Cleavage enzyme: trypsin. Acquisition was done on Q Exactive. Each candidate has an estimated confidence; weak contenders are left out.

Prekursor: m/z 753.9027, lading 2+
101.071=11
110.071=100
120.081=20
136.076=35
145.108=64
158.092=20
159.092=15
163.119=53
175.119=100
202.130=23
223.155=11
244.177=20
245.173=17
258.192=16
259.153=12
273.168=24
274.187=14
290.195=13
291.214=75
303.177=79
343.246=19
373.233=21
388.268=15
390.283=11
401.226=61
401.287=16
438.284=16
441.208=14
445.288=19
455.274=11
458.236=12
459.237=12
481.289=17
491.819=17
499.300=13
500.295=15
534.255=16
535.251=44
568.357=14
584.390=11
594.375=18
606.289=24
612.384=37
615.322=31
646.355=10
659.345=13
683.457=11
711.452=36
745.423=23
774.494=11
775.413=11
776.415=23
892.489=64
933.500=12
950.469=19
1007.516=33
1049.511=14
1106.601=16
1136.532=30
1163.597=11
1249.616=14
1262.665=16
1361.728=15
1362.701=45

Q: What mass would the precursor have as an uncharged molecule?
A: A neutral mass of 1505.791 Da follows from (m/z − 1.00728) × 2.

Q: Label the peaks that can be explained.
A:
175.119 → y1
401.287 → y3
745.423 → y6
892.489 → y7
1007.516 → y8
202.130 → b1
273.168 → b2
401.226 → b3
500.295 → b4
615.322 → b5
158.092 → y1-NH3
245.173 → a2
373.233 → a3
101.071 → immonium Q
120.081 → immonium F
145.108 → whole tag

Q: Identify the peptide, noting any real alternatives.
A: (itraq4)-GAQVDFSQELIR, probability 99%

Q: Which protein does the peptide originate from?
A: Iron-sulfur cluster assembly 2 homolog, mitochondrial (Isca2, Q9DCB8), residues 118 to 129.